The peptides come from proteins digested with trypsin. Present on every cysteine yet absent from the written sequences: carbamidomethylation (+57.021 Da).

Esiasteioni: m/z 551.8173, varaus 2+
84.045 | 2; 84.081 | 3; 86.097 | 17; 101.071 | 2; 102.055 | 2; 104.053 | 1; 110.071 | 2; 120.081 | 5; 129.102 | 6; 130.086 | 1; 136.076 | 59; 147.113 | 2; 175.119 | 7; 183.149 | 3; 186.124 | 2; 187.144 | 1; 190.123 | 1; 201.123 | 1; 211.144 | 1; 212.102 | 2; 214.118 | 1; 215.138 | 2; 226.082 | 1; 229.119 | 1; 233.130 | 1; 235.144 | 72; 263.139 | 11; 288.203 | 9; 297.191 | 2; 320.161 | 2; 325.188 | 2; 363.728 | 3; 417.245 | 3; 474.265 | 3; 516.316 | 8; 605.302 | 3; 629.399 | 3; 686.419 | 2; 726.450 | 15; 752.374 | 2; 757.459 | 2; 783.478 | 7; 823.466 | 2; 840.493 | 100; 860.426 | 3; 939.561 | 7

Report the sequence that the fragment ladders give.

The precursor ion at m/z 551.8173 carries charge 2+, so its neutral mass is 1101.620 Da.

y series, read from the C-terminus, starting from water plus a proton (19.018):
y1 175.119: +156.101 = R
y2 288.203: +113.084 = L/I
y3 417.245: +129.042 = E
y4 516.316: +99.071 = V
y5 629.399: +113.083 = L/I
y6 726.450: +97.051 = P
y7 783.478: +57.028 = G
y8 840.493: +57.015 = G
y9 939.561: +99.068 = V
Subtracting the last y ion from MH+: 163.07 = Y

b series, N-terminal residue first, counted from a proton (1.007):
b2 263.139: +262.132 = maybe V + Y; order not shown
b3 320.161: +57.022 = G

With a calculated mass of 1101.618 Da, YVGGPIVEIR is the matched peptide. Note that the steps do not separate L from I.

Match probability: 99%
Assignments: y8 at 840.493, a2 at 235.144, imm. Y at 136.076, imm. L/I at 86.097, y6 at 726.450, b2 at 263.139, y2 at 288.203, y4 at 516.316, y1 at 175.119, y7 at 783.478, y9 at 939.561, y3 at 417.245, y5 at 629.399, int. PI-CO at 183.149, y6 2+ at 363.728, y8-NH3 at 823.466, b3 at 320.161, int. GGPI at 325.188, int. GGP at 212.102, imm. E-H2O at 84.045, imm. E at 102.055, int. VE-CO at 201.123, int. PI at 211.144, int. VGG at 214.118, int. VE at 229.119